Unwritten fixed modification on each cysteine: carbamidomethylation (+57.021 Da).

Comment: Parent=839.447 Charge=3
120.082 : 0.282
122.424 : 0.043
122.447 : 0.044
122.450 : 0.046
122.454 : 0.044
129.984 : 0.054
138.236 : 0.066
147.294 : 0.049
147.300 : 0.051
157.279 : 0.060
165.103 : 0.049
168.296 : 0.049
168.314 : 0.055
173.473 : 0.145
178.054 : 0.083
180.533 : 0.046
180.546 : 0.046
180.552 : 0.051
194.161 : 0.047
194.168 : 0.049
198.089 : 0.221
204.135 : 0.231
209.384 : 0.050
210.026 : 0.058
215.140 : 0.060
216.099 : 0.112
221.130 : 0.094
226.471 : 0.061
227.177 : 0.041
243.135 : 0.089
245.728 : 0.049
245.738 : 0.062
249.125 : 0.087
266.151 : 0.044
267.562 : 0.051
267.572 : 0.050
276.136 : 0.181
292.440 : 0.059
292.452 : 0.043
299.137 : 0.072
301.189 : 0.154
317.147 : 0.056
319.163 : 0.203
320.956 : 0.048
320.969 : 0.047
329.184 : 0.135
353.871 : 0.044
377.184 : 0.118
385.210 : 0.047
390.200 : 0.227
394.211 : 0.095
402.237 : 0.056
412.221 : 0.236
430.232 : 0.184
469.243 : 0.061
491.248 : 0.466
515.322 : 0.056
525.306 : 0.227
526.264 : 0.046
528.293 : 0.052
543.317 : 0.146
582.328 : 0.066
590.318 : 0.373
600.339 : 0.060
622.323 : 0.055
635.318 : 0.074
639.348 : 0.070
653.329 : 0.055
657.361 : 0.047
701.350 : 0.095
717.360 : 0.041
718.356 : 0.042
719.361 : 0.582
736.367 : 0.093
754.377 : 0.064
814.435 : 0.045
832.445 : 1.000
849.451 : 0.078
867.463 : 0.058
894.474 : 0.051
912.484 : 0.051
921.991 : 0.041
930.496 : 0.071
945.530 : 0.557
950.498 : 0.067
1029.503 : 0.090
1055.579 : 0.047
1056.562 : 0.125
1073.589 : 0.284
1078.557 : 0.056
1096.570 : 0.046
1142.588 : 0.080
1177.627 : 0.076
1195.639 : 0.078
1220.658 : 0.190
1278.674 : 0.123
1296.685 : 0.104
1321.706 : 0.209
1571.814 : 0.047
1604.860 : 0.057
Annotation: 832.445 y8+, 719.361 y7+, 945.530 y9+, 491.248 y5+, 590.318 y6+, 1073.589 y10+, 120.082 imm F, 412.221 b5-H2O+, 204.135 y2+, 390.200 y4+, 525.306 b6-H2O+, 198.089 b3-H2O+, 1321.706 y12+, 319.163 y3+, 1220.658 y11+, 430.232 b5+, 276.136 int. FQ, 301.189 a4+, 543.317 b6+, 329.184 b4+, 1056.562 y10-NH3+, 1278.674 b15-H2O+, 377.184 int. TFQ, 216.099 b3+, 1296.685 b15+, 701.350 y7-H2O+, 221.130 int. TF-CO, 243.135 int. LE, 249.125 int. TF, 1195.639 b14+, 1177.627 b14-H2O+, 930.496 y18++, 639.348 b8-H2O+, 950.498 y19-NH3++, 582.328 b7-H2O+, 600.339 b7+, 215.140 int. IT, 1604.860 y15+, 1078.557 b13-H2O+, 515.322 a6+, 402.237 a5+, 528.293 y10-H2O++, 912.484 b11+, 894.474 b11-H2O+, 385.210 int. PSVT, 657.361 b8+, 1055.579 y10-H2O+, 1571.814 b17+, 1096.570 b13+, 814.435 y8-H2O+, 921.991 y18-NH3++, 227.177 int. IL
Peptide call: GSAITLGGPTGPSVTFQILEVTADGK (high, 99%)
Modified residues: none
Chemical formula: C111H182N28O38
Calculated monoisotopic mass: 2515.3170 Da
Explained intensity: 75%
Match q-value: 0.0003
Protein: S-layer protein (KsCSTR_09970, A0A6G7GLF5)
Species: Kuenenia stuttgartiensis
Peptide ends: one end was not made by the enzyme
Order not shown by the fragments: G1-A3, P9-G11, P12-S13, G25-K26

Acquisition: Organism(s): Candidatus Kuenenia stuttgartensis. Experimental condition: run type: fraction series; strain: CSTR1; material: cell extract; extract: size exclusion fraction F4 (0.5 mL); fraction: F4. The protein sample was treated with trypsin for digestion. Recorded with HCD fragmentation (instrument: Orbitrap Fusion).